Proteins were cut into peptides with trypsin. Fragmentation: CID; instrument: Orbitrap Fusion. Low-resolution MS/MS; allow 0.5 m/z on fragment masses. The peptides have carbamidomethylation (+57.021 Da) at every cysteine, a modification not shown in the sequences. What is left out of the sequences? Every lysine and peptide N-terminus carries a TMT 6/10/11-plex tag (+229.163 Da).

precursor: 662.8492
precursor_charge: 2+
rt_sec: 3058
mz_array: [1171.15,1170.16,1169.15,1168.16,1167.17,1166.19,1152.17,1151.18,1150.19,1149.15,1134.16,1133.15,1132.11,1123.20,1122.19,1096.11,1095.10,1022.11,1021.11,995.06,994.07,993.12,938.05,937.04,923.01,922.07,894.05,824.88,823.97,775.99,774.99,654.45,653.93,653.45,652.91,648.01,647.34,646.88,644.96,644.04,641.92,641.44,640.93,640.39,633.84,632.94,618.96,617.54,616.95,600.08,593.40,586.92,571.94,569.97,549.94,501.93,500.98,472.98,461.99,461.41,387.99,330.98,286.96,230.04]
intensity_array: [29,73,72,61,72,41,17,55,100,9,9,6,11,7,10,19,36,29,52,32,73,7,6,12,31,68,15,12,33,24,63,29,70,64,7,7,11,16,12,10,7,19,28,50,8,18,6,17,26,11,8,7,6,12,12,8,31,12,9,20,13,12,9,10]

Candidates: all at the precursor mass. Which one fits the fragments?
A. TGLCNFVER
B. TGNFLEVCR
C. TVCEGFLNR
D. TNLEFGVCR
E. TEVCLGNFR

The answer is A, TGLCNFVER. Counting the matched b and y ions gives 11 for A, 6 for B, 5 for C, 3 for D and 3 for E.

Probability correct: 0.98
Fragment annotation: 549.94 y4 | 823.97 y6 | 937.04 y7 | 994.07 y8 | 330.98 b1 | 387.99 b2 | 500.98 b3 | 774.99 b5 | 922.07 b6 | 1021.11 b7 | 1150.19 b8 | 646.88 y5-NH3 | 1132.11 b8-H2O | 472.98 a3 | 993.12 a7 | 1122.19 a8 | 653.93 parent-H2O 2+ | 501.93 b3 isotope | 775.99 b5 isotope | 824.88 y6 isotope | 923.01 b6 isotope | 938.05 y7 isotope | 995.06 y8 isotope | 1022.11 b7 isotope | 1151.18 b8 isotope